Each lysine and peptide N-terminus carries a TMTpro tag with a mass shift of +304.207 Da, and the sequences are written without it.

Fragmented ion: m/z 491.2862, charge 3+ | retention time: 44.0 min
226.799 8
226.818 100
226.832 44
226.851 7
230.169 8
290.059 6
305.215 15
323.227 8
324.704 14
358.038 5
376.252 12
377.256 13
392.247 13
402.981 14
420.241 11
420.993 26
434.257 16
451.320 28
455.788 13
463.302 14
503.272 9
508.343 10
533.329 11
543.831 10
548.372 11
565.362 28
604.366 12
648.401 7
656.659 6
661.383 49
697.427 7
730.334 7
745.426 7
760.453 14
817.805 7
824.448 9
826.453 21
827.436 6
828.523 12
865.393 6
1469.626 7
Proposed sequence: EVAGVM(ox)GGK (prob. 99%)
Mods: oxidation on M6
Theoretical neutral mass: 1470.8361 Da
Intensity explained: 30%
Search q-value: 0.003
Source protein: Alanine--tRNA ligase (alaS, P61698)
Protein's organism: Bdellovibrio bacteriovorus
Measured neutral mass: 1470.837 Da
Order not fixed by the main ion series: none
Peaks accounted for:
661.383 → b4
451.320 → y1
565.362 → y3
434.257 → b1
305.215 → tag ion
760.453 → b5
604.366 → b3
533.329 → b2
508.343 → y2
648.401 → y4-CH4SO

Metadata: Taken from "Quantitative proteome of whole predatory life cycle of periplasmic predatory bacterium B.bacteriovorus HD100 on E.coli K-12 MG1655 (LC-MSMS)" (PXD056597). Sample: Bdellovibrio bacteriovorus HD100. Sample conditions: strain: HD100 and K-12 MG1655; material: cell pellet; genotype: wild type; medium: Ca/HEPES buffer. The peptides come from proteins digested with trypsin. Measured on Orbitrap Fusion Lumos.